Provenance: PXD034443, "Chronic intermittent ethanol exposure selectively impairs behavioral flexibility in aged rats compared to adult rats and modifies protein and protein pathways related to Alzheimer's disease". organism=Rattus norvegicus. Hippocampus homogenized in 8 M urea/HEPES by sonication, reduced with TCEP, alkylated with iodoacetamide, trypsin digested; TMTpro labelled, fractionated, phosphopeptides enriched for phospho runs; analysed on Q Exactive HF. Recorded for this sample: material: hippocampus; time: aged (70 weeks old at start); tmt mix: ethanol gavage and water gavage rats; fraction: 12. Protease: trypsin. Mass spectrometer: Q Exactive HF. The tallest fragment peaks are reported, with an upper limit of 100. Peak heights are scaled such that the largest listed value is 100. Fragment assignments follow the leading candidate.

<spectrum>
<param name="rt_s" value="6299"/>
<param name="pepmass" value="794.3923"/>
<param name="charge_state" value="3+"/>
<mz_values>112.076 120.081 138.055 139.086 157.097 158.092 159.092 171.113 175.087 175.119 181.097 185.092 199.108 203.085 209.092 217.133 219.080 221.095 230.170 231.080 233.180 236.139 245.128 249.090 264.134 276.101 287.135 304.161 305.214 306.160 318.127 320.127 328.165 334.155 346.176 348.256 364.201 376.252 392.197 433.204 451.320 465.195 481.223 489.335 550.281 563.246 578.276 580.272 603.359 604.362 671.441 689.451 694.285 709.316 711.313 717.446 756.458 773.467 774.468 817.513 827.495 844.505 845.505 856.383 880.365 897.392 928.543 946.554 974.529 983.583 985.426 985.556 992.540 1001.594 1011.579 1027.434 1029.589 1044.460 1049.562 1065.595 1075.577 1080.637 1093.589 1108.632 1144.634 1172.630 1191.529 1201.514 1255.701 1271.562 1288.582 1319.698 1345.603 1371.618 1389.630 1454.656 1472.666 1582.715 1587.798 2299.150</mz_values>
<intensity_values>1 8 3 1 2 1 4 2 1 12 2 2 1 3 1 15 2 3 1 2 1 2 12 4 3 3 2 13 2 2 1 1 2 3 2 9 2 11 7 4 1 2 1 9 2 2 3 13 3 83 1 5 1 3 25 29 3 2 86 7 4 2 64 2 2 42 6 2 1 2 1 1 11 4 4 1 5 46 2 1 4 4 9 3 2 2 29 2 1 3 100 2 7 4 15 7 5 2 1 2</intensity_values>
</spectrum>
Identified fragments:
* 175.119 = y1 +R
* 304.161 = y2 +E
* 433.204 = y3 +E
* 580.272 = y4 +F
* 711.313 = y5 +M
* 897.392 = y6 +W
* 1044.460 = y7 +F
* 1191.529 = y8 +F
* 1288.582 = y9 +P
* 1389.630 = y10 +T
* 376.252 = b1 +[+304.2071]-A
* 489.335 = b2 +L
* 604.362 = b3 +D
* 717.446 = b4 +I
* 774.468 = b5 +G
* 845.505 = b6 +A
* 992.540 = b7 +M[+15.9949]
* 1093.589 = b8 +T
* 158.092 = y1-NH3
* 287.135 = y2-NH3
* 563.246 = y4-NH3
* 694.285 = y5-NH3
* 880.365 = y6-NH3
* 1027.434 = y7-NH3
* 1271.562 = y9-NH3
* 1371.618 = y10-H2O
* 1472.666 = y11-CH4SO
* 756.458 = b5-H2O
* 827.495 = b6-H2O
* 928.543 = b7-CH4SO
* 974.529 = b7-H2O
* 1029.589 = b8-CH4SO
* 1075.577 = b8-H2O
* 1172.630 = b9-H2O
* 1319.698 = b10-H2O
* 348.256 = a1
* 689.451 = a4
* 817.513 = a6
* 1065.595 = a8
* 171.113 = int(IG)
* 181.097 = int(TP-H2O)
* 199.108 = int(TP)
* 217.133 = int(PF-CO)
* 219.080 = int(AM[+15.9949])
* 221.095 = int(M[+15.9949]T-CO)
* 231.080 = int(M[+15.9949]T-H2O)
* 245.128 = int(PF)
* 249.090 = int(M[+15.9949]T)
* 276.101 = int(GAM[+15.9949])
* 306.160 = int(FW-CO)
* 318.127 = int(WM)
* 320.127 = int(AM[+15.9949]T)
* 328.165 = int(TPF-H2O)
* 334.155 = int(FW)
* 346.176 = int(TPF)
* 392.197 = int(PFF)
* 465.195 = int(FWM)
* 481.223 = int(FFW)
* 578.276 = int(PFFW)
* 709.316 = int(PFFWM)
* 856.383 = int(PFFWMF)
* 120.081 = immonium F
* 159.092 = immonium W
* 305.214 = cleaved tag
Proposed peptide: [+304.2071]-ALDIGAM[+15.9949]TPFFWMFEER [99%]
Mods: a TMTpro tag on the N-terminus and oxidation on M7
Theoretical neutral mass: 2380.1557 Da
Share of listed intensity explained: 90%
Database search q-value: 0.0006
Peptide ends: one end was not made by the enzyme